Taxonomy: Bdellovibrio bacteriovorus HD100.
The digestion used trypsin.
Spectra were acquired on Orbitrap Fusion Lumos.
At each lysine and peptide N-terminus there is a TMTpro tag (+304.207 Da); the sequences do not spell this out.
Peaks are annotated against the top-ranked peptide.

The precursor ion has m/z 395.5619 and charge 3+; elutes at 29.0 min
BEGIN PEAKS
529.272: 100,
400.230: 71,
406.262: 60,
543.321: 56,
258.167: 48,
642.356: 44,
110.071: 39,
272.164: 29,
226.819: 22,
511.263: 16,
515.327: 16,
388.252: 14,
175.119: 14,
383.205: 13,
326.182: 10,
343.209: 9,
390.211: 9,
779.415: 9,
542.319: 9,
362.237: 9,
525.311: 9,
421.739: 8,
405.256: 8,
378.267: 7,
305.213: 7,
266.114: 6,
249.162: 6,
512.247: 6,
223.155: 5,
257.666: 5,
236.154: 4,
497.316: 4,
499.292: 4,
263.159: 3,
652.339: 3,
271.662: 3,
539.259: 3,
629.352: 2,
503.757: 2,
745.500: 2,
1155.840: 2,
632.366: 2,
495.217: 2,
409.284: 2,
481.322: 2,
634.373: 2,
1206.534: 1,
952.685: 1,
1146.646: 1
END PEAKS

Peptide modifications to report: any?
None to report.

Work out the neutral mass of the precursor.
A neutral mass of 1183.664 Da follows from (m/z − 1.00728) × 3.

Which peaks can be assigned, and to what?
175.12  y1 +R
343.21  y3 +PA
400.23  y4 +G
529.27  y5 +E
642.36  y6 +I
779.42  y7 +H
390.21  y7++
406.26  b1 +T
543.32  b2 +H
272.16  b2++
421.74  b5++ +IEG
326.18  y3-NH3
383.21  y4-NH3
511.26  y5-H2O
512.25  y5-NH3
525.31  b2-H2O
263.16  b2-H2O++
378.27  a1
515.33  a2
110.07  H immonium
305.21  cleaved tag

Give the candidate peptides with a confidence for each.
THIEGPAR - 0.99

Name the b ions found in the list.
b1, b2 and b5.

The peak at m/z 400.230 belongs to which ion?
The ion observed at m/z 400.230 is y4. It represents the last 4 residues (GPAR), charge 1+.

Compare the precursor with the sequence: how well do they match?
That is an error of +0.4 ppm, since the calculated m/z is 395.5617.

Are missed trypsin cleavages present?
Zero missed sites.